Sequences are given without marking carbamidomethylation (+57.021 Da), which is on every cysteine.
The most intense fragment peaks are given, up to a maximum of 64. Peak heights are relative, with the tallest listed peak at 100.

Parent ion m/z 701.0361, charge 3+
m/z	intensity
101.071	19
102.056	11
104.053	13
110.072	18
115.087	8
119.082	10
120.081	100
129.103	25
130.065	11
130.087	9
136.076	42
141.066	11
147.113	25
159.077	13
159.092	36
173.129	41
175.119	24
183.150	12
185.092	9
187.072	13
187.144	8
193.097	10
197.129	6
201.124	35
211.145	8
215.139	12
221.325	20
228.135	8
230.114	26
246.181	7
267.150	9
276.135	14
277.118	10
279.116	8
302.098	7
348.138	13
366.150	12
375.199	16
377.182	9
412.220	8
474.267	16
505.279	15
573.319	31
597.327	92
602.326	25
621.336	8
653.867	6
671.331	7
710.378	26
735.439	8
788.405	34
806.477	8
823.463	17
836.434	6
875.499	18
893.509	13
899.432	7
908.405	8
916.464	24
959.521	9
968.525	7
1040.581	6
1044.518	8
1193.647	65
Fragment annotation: 175.119 is y1 | 573.319 is y5 | 710.378 is y6 | 823.463 is y7 | 505.279 is y9++ | 1193.647 is y11 | 597.327 is y11++ | 653.867 is y12++ | 836.434 is y15++ | 201.124 is b2 | 412.220 is b4-H2O | 173.129 is a2 | 183.150 is int IP-CO | 185.092 is int PS | 187.144 is int LT-CO | 197.129 is int LT-H2O | 211.145 is int IP | 215.139 is int LT | 230.114 is int TQ | 276.135 is int QF | 279.116 is int FM | 348.138 is int FMS-H2O | 366.150 is int FMS | 377.182 is int TQF | 621.336 is int PSSVIH | 101.071 is immonium Q | 104.053 is immonium M | 110.072 is immonium H | 120.081 is immonium F
Peptide candidates:
1. SLTQFMSIPSSVIHPAMVR	99%
Molecular formula: C93H153N25O26S2; Theoretical neutral mass: 2100.0860 Da; Share of listed intensity explained: 57%; Backbone bonds with an ion: 9 of 18; Precursor neutral mass: 2100.086 Da; Residues the ladder does not order: S1-L2, T3-Q4, F5-S7, P9-S10, S11-V12, P15-V18

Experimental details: The biological material was derived from Homo sapiens. Recorded for this sample: material: bladder tissue; method: LC-MS/MS, Q Exactive HF. Method used for fragmentation: HCD.